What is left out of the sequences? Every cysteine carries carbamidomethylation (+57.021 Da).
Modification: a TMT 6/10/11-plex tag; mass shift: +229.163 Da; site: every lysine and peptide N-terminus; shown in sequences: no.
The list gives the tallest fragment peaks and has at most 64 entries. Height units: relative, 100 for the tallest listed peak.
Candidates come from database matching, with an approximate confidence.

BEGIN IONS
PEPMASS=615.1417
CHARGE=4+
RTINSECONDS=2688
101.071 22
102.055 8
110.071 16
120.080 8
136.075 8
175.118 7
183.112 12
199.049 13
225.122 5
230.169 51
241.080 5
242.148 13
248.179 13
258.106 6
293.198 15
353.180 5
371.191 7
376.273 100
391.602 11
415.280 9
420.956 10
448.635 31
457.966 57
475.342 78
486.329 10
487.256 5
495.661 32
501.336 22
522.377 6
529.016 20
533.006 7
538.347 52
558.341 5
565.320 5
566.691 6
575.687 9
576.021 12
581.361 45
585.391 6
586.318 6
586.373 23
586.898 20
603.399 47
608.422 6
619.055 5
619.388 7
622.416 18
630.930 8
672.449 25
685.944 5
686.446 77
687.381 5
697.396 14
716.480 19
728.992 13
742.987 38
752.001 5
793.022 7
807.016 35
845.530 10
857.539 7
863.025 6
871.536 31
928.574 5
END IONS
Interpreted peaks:
| m/z | ion |
|---|---|
| 376.273 | y1 +K |
| 475.342 | y2 +V |
| 603.399 | y3 +Q |
| 716.480 | y4 +L |
| 845.530 | y5 +E |
| 522.377 | b3^2 +KKV |
| 586.898 | b4^2 +E |
| 391.602 | b4^3 |
| 622.416 | b5^2 +A |
| 415.280 | b5^3 |
| 686.446 | b6^2 +Q |
| 457.966 | b6^3 |
| 742.987 | b7^2 +L |
| 495.661 | b7^3 |
| 807.016 | b8^2 +Q |
| 538.347 | b8^3 |
| 871.536 | b9^2 +E |
| 581.361 | b9^3 |
| 619.055 | b10^3 +L |
| 585.391 | y3-H2O |
| 586.373 | y3-NH3 |
| 863.025 | b9-NH3^2 |
| 242.148 | internal QL |
| 258.106 | internal QE |
| 353.180 | internal LQE-H2O |
| 371.191 | internal LQE |
| 101.071 | imm Q |
| 102.055 | imm E |
| 230.169 | cleaved tag |
| 619.388 | b10^3 iso1 |
Rank 1: KKVEAQLQELQVK 99%
Chemical formula: C100[13C]16H201N23[15N]4O29 | Calculated mass: 2456.5502 Da | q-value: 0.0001 | Protein: Myosin-9 (Myh9, Q8VDD5) | Location: 1248-1260 | Taxon: Mus musculus | Order not shown by the fragments: K1-V3

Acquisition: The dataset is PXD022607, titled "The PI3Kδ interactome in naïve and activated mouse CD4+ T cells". Biological source: Mus musculus. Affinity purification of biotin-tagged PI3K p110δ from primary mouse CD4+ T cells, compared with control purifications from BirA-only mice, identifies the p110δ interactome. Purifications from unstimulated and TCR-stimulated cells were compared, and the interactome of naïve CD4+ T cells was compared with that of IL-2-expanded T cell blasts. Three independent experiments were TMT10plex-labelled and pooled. Proteins were cut into peptides with trypsin. Data were collected with HCD fragmentation on Q Exactive Plus.